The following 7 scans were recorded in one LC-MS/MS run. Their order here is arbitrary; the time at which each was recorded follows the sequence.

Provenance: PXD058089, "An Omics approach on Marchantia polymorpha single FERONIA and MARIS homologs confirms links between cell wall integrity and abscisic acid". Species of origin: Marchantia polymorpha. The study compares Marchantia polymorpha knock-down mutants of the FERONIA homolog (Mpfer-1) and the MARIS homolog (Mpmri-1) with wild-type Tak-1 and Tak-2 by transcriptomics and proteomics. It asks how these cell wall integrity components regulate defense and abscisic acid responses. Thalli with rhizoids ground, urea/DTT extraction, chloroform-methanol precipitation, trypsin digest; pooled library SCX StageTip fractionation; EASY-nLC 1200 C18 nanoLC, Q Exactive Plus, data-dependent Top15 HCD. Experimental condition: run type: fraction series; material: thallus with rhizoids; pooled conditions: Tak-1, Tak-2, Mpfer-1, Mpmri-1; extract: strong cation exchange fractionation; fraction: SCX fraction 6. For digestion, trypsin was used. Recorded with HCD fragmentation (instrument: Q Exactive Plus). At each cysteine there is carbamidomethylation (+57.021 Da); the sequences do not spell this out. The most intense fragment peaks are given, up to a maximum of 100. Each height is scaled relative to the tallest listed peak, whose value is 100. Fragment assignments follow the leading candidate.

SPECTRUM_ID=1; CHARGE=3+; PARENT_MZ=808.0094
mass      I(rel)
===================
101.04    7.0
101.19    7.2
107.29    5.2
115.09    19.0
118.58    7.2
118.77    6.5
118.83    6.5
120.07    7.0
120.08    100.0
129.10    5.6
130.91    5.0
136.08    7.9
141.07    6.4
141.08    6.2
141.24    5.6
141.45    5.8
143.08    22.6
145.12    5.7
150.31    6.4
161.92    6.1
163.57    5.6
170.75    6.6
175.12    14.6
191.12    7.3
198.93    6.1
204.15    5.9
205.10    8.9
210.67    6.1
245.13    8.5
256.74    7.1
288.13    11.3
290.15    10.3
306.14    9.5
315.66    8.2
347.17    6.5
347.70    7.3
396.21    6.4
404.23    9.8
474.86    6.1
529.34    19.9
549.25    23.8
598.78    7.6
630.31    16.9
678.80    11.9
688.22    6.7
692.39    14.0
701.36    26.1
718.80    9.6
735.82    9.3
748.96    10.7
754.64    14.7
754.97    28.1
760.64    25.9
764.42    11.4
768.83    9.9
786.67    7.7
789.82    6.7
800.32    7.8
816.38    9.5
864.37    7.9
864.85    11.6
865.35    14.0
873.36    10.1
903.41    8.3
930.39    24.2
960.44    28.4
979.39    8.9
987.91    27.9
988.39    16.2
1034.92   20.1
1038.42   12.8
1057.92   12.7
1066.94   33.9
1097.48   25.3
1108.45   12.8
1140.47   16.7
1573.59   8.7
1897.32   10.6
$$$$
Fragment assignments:
175.12  y1 +R
404.23  y4 +SAA
630.31  y6 +PE
315.66  y6++
701.36  y7 +A
816.38  y8 +D
903.41  y9 +S
960.44  y10 +G
1097.48  y11 +H
549.25  y11++
598.78  y12++ +V
678.80  y13++ +C
735.82  y14++ +N
873.36  y16++ +QM(ox)
930.39  y17++ +N
987.91  y18++ +D
1038.42  y19++ +T
1066.94  y20++ +G
1140.47  y21++ +F
143.08  b2 +AA
290.15  b3 +F
347.17  b4 +G
800.32  y15-H2O++
864.37  y16-H2O++
864.85  y16-NH3++
979.39  y18-NH3++
1057.92  y20-H2O++
115.09  a2
786.67  parent-CH4SO+++
205.10  int(FG)
288.13  int(FGT-H2O)
306.14  int(FGT)
120.08  immonium F
865.35  y16-NH3++ iso1
Call: AAFGTDNQM(ox)NCVHGSDAPESAAR
Estimated confidence: firm, 99%
Competing matches: none found
Recorded at 39.2 min

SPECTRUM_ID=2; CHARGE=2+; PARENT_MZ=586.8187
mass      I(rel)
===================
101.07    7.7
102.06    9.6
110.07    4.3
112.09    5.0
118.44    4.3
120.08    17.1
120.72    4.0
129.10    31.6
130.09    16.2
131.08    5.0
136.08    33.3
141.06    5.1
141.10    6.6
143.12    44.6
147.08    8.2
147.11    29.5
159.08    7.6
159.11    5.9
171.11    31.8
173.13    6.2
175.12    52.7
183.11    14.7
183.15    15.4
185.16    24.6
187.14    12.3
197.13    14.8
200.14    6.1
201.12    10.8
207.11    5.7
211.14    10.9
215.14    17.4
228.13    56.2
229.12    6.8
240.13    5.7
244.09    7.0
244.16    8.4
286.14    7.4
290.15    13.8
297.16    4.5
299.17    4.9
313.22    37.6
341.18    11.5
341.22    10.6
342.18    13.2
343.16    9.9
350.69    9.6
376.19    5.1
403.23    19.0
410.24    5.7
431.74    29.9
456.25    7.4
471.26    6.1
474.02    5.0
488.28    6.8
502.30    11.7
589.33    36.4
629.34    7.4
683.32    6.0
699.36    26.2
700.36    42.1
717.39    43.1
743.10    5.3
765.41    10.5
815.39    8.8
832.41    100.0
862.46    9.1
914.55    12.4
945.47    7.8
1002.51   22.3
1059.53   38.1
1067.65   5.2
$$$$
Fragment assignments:
175.12  y1 +R
290.15  y2 +D
403.23  y3 +I
502.30  y4 +V
589.33  y5 +S
717.39  y6 +Q
832.41  y7 +D
1002.51  y9 +GI
1059.53  y10 +G
171.11  b2 +LG
228.13  b3 +G
341.22  b4 +I
456.25  b5 +D
700.36  y6-NH3
350.69  y6-NH3++
815.39  y7-NH3
143.12  a2
200.14  a3
313.22  a4
201.12  int(ID-CO)
229.12  int(ID)
244.09  int(DQ)
286.14  int(GID)
343.16  int(GGID)
101.07  immonium Q
112.09  immonium R-NH3
Call: LGGIDQSVIDR
Estimated confidence: firm, 99%
Competing matches: none found
Recorded at 60.0 min

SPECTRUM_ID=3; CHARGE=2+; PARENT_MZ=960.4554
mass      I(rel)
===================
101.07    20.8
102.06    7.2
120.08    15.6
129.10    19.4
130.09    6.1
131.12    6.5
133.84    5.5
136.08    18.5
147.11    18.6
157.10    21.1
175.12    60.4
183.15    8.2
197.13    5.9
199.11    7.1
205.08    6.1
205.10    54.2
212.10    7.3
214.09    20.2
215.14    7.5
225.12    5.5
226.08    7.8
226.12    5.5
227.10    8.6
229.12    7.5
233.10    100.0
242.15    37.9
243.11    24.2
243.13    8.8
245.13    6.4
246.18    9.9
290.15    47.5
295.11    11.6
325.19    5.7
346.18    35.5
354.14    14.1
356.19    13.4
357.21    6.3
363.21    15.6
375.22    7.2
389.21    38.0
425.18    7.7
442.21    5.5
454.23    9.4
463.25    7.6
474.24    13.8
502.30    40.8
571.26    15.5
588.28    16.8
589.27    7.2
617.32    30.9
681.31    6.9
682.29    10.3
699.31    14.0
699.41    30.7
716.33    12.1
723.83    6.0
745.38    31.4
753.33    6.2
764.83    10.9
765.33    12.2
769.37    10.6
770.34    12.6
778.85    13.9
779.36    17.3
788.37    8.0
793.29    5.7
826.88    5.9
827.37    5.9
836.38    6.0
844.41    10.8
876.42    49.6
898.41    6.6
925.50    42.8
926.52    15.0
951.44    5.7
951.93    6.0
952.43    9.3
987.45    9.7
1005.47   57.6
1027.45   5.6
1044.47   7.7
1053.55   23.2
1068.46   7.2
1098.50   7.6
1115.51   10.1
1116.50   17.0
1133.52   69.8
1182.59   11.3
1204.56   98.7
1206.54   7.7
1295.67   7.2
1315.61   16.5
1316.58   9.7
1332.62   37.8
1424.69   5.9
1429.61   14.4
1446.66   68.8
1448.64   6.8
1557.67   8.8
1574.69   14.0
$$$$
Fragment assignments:
175.12  y1 +R
290.15  y2 +D
389.21  y3 +V
502.30  y4 +L
617.32  y5 +D
745.38  y6 +Q
876.42  y7 +M
1005.47  y8 +E
1133.52  y9 +Q
1204.56  y10 +A
1332.62  y11 +Q
1446.66  y12 +N
723.83  y12++
844.41  y14++ +LQ
233.10  b2 +TM
346.18  b3 +L
474.24  b4 +Q
588.28  b5 +N
716.33  b6 +Q
1044.47  b9 +AQE
987.45  y8-H2O
1115.51  y9-H2O
1116.50  y9-NH3
778.85  y13-H2O++
571.26  b5-NH3
699.31  b6-NH3
769.37  b7-H2O
770.34  b7-NH3
898.41  b8-NH3
1027.45  b9-NH3
205.10  a2
951.44  parent-H2O++
951.93  parent-NH3++
229.12  int(DL)
242.15  int(LQ)
243.11  int(QN)
245.13  int(ML)
356.19  int(LQN)
442.21  int(QNQA)
101.07  immonium Q
102.06  immonium E
952.43  parent-NH3++ iso1
Call: TMLQNQAQEMQDLVDR
Estimated confidence: firm, 99%
Competing matches: none found
Recorded at 81.1 min

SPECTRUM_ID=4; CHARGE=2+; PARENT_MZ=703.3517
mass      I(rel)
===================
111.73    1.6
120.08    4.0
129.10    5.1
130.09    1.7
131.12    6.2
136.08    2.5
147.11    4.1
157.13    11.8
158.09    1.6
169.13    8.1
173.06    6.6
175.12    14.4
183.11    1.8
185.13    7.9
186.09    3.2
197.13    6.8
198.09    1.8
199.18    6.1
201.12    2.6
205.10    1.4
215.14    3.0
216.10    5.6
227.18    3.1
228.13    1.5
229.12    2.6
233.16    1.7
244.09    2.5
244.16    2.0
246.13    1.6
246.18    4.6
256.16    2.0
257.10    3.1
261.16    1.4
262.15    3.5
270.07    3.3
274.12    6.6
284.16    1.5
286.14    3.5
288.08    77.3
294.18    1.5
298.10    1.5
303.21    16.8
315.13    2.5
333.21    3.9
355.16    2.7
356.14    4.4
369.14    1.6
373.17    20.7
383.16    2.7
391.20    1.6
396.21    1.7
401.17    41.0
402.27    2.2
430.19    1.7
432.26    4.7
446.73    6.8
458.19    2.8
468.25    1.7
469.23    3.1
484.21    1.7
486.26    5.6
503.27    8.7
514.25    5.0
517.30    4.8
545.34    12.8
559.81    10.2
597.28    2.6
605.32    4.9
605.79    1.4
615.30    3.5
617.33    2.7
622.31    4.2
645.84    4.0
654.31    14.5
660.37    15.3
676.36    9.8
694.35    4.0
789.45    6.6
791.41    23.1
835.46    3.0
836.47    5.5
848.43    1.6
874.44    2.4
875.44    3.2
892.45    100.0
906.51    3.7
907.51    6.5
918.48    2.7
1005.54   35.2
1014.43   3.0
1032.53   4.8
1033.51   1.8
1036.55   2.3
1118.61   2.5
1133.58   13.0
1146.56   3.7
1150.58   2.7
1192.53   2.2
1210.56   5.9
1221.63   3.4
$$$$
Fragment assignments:
175.12  y1 +R
303.21  y2 +K
432.26  y3 +E
545.34  y4 +I
660.37  y5 +D
791.41  y6 +M
396.21  y6++
892.45  y7 +T
446.73  y7++
1005.54  y8 +I
503.27  y8++
1118.61  y9 +L
559.81  y9++
617.33  y10++ +D
645.84  y11++ +G
173.06  b2 +DG
288.08  b3 +D
401.17  b4 +L
514.25  b5 +I
615.30  b6 +T
158.09  y1-NH3
874.44  y7-H2O
875.44  y7-NH3
270.07  b3-H2O
383.16  b4-H2O
597.28  b6-H2O
373.17  a4
486.26  a5
694.35  parent-H2O++
197.13  int(IT-H2O)
199.18  int(LI-CO)
201.12  int(DL-CO)
215.14  int(IT)
227.18  int(LI)
229.12  int(DL)
286.14  int(GDL)
Call: DGDLITMDIEKR
Estimated confidence: firm, 99%
Competing matches: none found
Looks chimeric with: AIANEAGANFISVK (2+, m/z 702.88): y1 147.11, b2 185.13, y2 246.18, b3 256.16, y3 333.21, y8 835.46, y9 906.51
Recorded at 69.7 min

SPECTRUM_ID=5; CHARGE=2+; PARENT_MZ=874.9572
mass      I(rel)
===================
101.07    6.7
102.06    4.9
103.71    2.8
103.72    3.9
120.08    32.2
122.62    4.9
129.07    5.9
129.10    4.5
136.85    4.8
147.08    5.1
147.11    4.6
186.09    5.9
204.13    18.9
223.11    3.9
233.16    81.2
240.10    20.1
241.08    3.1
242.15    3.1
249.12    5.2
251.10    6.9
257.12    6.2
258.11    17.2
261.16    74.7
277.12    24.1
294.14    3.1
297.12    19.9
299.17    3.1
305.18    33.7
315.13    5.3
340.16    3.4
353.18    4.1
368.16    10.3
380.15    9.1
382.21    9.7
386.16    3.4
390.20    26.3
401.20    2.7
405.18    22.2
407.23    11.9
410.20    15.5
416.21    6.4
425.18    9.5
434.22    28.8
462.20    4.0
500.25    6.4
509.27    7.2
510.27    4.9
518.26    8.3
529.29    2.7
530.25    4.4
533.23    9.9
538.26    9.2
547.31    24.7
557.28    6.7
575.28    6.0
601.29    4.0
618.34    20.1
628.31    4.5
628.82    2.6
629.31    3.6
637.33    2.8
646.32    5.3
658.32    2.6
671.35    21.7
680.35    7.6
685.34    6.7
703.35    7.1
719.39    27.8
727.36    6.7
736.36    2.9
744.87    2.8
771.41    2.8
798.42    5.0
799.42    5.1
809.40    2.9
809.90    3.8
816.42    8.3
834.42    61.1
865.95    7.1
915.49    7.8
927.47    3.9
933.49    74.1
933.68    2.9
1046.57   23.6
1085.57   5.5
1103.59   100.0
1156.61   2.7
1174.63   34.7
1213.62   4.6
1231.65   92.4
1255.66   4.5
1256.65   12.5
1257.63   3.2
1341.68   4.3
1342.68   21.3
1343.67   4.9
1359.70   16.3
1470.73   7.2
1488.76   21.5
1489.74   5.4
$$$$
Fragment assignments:
147.11  y1 +K
204.13  y2 +G
305.18  y3 +T
434.22  y4 +E
547.31  y5 +L
618.34  y6 +A
719.39  y7 +T
834.42  y8 +D
933.49  y9 +V
1046.57  y10 +L
1103.59  y11 +G
1174.63  y12 +A
1231.65  y13 +G
1359.70  y14 +Q
680.35  y14++
1488.76  y15 +E
261.16  b2 +IF
390.20  b3 +E
518.26  b4 +Q
575.28  b5 +G
646.32  b6 +A
703.35  b7 +G
816.42  b8 +L
915.49  b9 +V
129.10  y1-H2O
416.21  y4-H2O
1156.61  y12-H2O
1342.68  y14-NH3
671.35  y14-H2O++
1470.73  y15-H2O
736.36  y15-NH3++
809.40  y16-H2O++
809.90  y16-NH3++
500.25  b4-H2O
628.31  b6-H2O
798.42  b8-H2O
233.16  a2
865.95  parent-H2O++
129.07  int(GA)
186.09  int(QG)
240.10  int(EQ-H2O)
242.15  int(AGL)
249.12  int(FE-CO)
257.12  int(QGA)
258.11  int(EQ)
277.12  int(FE)
297.12  int(EQG-H2O)
299.17  int(GAGL)
315.13  int(EQG)
386.16  int(EQGA)
401.20  int(DTAL)
405.18  int(FEQ)
462.20  int(FEQG)
101.07  immonium Q
102.06  immonium E
120.08  immonium F
799.42  b8-H2O iso1
Call: IFEQGAGLVDTALETGK
Estimated confidence: firm, 99%
Competing matches: none found
Recorded at 83.2 min

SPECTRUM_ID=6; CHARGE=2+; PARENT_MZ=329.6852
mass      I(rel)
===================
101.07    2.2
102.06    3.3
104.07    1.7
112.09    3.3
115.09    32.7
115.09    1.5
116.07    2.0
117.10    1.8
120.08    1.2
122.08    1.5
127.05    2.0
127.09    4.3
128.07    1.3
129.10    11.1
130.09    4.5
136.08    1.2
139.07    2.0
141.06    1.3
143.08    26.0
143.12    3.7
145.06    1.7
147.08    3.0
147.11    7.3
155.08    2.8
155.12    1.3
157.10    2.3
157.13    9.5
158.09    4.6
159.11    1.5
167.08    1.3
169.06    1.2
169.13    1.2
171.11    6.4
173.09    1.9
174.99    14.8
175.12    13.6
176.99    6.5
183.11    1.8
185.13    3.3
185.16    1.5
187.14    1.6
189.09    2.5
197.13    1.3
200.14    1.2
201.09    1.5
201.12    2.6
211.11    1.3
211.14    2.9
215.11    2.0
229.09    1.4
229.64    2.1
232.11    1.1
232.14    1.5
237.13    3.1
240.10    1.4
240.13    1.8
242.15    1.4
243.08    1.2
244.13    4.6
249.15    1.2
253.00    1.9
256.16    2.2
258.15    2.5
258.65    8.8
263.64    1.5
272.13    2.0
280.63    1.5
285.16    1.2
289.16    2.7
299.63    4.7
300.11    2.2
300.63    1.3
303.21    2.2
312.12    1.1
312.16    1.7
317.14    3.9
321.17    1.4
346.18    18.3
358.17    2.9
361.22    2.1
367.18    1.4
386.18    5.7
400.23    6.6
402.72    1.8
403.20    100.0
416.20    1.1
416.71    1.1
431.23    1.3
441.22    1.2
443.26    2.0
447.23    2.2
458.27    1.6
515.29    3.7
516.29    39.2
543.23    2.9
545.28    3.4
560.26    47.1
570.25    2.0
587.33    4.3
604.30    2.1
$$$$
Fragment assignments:
175.12  y1 +R
232.14  y2 +G
289.16  y3 +G
346.18  y4 +G
403.20  y5 +G
516.29  y6 +L
258.65  y6++
587.33  y7 +A
143.08  b2 +AA
256.16  b3 +L
158.09  y1-NH3
215.11  y2-NH3
272.13  y3-NH3
386.18  y5-NH3
115.09  a2
321.17  parent-NH3++
143.12  int(LG-CO)
157.13  int(AL-CO)
171.11  int(LG)
185.13  int(AL)
229.09  int(GGGG)
242.15  int(ALG)
285.16  int(LGGG)
112.09  immonium R-NH3
Call: AALGGGGR
Estimated confidence: firm, 99%
Competing matches: none found
Recorded at 5.0 min

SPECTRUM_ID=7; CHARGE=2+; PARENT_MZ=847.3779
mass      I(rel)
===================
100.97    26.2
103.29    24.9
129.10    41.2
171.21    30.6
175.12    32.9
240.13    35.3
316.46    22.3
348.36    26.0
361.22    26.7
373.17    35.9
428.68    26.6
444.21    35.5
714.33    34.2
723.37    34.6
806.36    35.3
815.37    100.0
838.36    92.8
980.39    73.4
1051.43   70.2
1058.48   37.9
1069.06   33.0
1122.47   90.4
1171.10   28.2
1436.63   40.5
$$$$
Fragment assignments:
175.12  y1 +R
361.22  y3 +SV
980.39  y9
1051.43  y10 +A
1122.47  y11 +A
1436.63  y14 +DAQ
373.17  b3 +EKD
444.21  b4 +A
714.33  b7 +QAA
1058.48  y11-CH4SO
240.13  b2-H2O
815.37  parent-CH4SO++
838.36  parent-H2O++
Call: EKDAQAAGGNEM(ox)DSVR
Estimated confidence: firm, 99%
Competing matches: none found
Recorded at 14.7 min